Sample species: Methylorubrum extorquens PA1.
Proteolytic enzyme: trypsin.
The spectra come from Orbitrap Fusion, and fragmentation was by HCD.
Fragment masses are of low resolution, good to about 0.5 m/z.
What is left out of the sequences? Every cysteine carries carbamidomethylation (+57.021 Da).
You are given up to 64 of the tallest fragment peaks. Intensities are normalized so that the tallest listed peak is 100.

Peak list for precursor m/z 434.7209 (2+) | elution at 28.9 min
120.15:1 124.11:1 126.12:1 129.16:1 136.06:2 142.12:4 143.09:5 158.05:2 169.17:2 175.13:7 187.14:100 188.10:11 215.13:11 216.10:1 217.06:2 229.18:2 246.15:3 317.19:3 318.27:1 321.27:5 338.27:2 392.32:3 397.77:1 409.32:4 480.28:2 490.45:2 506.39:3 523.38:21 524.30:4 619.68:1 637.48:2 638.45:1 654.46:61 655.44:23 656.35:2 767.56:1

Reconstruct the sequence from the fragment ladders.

Precursor neutral mass is 867.427 Da (m/z 434.7209, charge state 2+).

Starting from water plus a proton (19.018), the y series reads from the C-terminus:
y1 175.13: +156.11 = R
y2 338.27: +163.14 = Y
y3 409.32: +71.05 = A
y4 523.38: +114.06 = N
y5 654.46: +131.08 = M
From the end of the y ladder to the whole peptide (MH+): 213.97 = possibly D + V, or L/I + T (order not shown)

That gives (213.97 Da)MNAYR; these steps do not settle the rest.

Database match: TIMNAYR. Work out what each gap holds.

TI weighs 214.132, for the gap of 213.97.
The whole peptide comes to 867.427 Da, against 867.427 measured.

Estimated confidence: confident, 99%
Assigned peaks: 175.13 is y1 | 338.27 is y2 | 409.32 is y3 | 523.38 is y4 | 654.46 is y5 | 215.13 is b2 | 321.27 is y2-NH3 | 392.32 is y3-NH3 | 506.39 is y4-NH3 | 187.14 is a2 | 524.30 is y4 isotope | 655.44 is y5 isotope